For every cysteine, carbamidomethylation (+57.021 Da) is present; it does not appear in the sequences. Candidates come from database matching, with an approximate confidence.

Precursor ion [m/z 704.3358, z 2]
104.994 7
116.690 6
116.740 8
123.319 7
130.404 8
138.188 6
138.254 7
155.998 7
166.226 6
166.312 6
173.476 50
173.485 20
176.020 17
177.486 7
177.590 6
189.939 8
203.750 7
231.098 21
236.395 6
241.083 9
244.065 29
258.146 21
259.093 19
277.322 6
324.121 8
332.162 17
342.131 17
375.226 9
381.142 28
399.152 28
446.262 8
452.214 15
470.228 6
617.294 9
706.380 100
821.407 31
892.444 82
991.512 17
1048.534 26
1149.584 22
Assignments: y3 +VEK (375.226), y4 +A (446.262), y6 +PY (706.380), y7 +D (821.407), y8 +A (892.444), y9 +V (991.512), y10 +G (1048.534), y11 +T (1149.584), b2 +EE (259.093), y2-H2O (258.146), b2-H2O (241.083), b3-H2O (342.131), b4-H2O (399.152), a2 (231.098), internal-PYA (332.162)
Best hit: EETGVADPYAVEK
Conf.: 99%
Could also be: none close
Mods: none
Molecular formula: C61H94N14O24
Monoisotopic mass: 1406.6565 Da
Explained intensity: 60%
Cleavages seen: 8 of 12
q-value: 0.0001
Protein match: Damage-control phosphatase ARMT1-like metal-binding domain-containing protein (DVU_2984, Q726X2)
Residues: 114-126
Protein's organism: Nitratidesulfovibrio vulgaris
Neutral mass: 1406.657 Da
Order not shown by the fragments: P8-Y9, V11-K13

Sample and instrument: The material is from Nitratidesulfovibrio vulgaris str. Hildenborough. The sample: strain: Hildenborough DSM 644; material: whole cell pellet; treatment: no sulfamethoxazole; dose: 0 µM; medium: hydrogen, acetate, sulfate; time: day 31, late stationary phase; extract: tryptic digest of crude extract. Digestion: trypsin. MS2 spectra: HCD, acquired on Orbitrap Fusion.